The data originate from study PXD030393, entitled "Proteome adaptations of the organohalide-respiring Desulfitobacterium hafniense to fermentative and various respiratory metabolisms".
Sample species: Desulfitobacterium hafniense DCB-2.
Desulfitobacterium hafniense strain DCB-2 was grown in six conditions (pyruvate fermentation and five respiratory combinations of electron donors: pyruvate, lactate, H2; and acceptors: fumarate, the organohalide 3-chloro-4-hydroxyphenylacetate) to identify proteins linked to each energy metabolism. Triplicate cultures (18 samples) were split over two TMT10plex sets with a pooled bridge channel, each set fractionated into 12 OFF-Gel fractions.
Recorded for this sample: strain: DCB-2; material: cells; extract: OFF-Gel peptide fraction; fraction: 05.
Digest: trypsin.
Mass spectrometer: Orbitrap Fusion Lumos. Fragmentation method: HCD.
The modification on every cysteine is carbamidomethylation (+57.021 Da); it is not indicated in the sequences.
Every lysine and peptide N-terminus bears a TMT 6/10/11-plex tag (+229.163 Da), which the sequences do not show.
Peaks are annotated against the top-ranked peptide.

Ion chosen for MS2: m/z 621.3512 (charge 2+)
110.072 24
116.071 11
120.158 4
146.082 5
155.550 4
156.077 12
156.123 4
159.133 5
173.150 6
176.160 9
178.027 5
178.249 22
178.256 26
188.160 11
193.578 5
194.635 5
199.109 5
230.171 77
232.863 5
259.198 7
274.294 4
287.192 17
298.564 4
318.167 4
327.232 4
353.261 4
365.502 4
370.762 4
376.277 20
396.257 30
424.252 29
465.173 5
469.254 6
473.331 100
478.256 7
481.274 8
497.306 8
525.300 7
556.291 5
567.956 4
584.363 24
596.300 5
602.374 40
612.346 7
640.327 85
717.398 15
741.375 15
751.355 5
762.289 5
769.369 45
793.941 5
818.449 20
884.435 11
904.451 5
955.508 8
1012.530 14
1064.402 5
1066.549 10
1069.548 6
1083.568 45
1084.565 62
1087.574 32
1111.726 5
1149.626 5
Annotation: y_1 376.277, y_2 473.331, y_3 602.374, y_4 717.398, y_5 818.449, y_6 955.508, y_6^2 478.256, b_1 287.192, b_2 424.252, b_3 525.300, b_4 640.327, b_5 769.369, y_3-H2O 584.363, y_6-H2O^2 469.254, b_5-H2O 751.355, a_1 259.198, a_2 396.257, a_3 497.306, a_5 741.375, p-H2O^2 612.346, imm H 110.072, intact tag 230.171
Proposed sequence: GHTDEPK (prob. 99%)
PTMs: only the fixed ones
Formula: C48[13C]8H90N12[15N]2O17
Precursor error: +4.9 ppm
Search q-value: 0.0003
From protein: DNA-directed RNA polymerase subunit alpha (rpoA, B8G1Z4)
Neutral mass: 1240.688 Da
Order not shown by the fragments: none